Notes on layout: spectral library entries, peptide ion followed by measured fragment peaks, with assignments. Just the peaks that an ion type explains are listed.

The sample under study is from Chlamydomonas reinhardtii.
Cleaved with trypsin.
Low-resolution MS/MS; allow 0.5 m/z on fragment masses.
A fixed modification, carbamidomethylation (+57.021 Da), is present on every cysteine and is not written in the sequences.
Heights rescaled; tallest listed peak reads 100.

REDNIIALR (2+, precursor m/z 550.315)
175.08	22	y1
342.23	14	y3-NH3
401.23	90	b3
402.22	13	b3 13C
541.20	74	precursor-H2O 2+
628.39	25	b5
682.40	23	y6-NH3
699.48	100	y6
700.48	36	y6 13C
741.44	54	b6
742.42	14	b6 13C
812.48	41	b7
813.49	15	b7 13C
814.51	20	y7
897.56	13	a8
925.57	51	b8
943.56	18	y8
944.54	14	y8 13C
Confidence in the match: high